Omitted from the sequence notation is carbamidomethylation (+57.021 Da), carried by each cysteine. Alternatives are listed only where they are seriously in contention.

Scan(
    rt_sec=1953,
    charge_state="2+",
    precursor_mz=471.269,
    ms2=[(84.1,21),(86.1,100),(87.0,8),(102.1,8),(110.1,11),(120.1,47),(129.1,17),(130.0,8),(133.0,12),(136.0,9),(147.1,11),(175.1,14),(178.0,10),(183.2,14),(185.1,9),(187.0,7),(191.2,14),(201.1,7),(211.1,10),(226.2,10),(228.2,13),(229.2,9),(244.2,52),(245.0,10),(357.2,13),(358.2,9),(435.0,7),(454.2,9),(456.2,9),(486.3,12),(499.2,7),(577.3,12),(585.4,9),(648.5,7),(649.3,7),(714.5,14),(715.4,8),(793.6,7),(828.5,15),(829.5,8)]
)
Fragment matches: [(147.1, "y1"), (244.2, "y2"), (486.3, "y4"), (585.4, "y5"), (714.5, "y6"), (828.5, "y7"), (228.2, "b2"), (456.2, "b4"), (129.1, "y1-H2O"), (226.2, "y2-H2O"), (211.1, "b2-NH3"), (357.2, "b3 or y3"), (829.5, "y7 iso1")]
ID: INEVEIPK, 99%
PTMs: none | Formula: C42H72N10O14 | Share of listed intensity explained: 33% | Bonds covered: 6 of 7 | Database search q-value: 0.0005 | Protein: Splicing factor, CC1 family protein (TGME49_312530, A0A125YMG0) | Species: Toxoplasma gondii | Neutral mass: 940.523 Da | Residues the ladder does not order: E5-I6

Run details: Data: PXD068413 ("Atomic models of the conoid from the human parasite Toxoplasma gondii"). In terms of species, the sample is from Toxoplasma gondii. Protease for the digest: trypsin. Spectra were acquired on Orbitrap Eclipse. Fragment m/z values are accurate only to about 0.5.